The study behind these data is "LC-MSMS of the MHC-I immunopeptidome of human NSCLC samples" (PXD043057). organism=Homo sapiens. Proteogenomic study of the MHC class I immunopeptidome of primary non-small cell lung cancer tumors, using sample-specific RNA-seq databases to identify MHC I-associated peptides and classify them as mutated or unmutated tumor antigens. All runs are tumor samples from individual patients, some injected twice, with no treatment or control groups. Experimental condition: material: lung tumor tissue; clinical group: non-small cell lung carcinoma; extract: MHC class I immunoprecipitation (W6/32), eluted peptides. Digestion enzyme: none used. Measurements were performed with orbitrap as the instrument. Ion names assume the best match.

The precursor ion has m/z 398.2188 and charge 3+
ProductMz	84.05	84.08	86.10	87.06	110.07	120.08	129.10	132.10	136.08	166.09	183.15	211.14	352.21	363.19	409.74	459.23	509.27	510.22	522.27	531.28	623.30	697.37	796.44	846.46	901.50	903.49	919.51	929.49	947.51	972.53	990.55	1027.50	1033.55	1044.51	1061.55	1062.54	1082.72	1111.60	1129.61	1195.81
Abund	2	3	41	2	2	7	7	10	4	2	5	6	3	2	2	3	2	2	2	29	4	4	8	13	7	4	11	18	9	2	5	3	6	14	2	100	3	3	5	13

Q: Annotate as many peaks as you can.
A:
m/z 132.10: y1 +L
m/z 623.30: y5
m/z 846.46: b6
m/z 947.51: b7 +T
m/z 1061.55: b8 +N
m/z 531.28: b8++
m/z 929.49: b7-H2O
m/z 522.27: b8-H2O++
m/z 919.51: a7
m/z 1033.55: a8
m/z 84.05: imm. E-H2O
m/z 84.08: imm. K-NH3
m/z 86.10: imm. L/I
m/z 87.06: imm. N
m/z 120.08: imm. F

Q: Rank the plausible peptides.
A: {"RRKEFETNL": "firm"}

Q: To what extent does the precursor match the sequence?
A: Theory gives m/z 398.2193; the error is then -1.2 ppm.

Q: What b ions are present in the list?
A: b6, b7 and b8.

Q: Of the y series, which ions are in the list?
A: y1 and y5.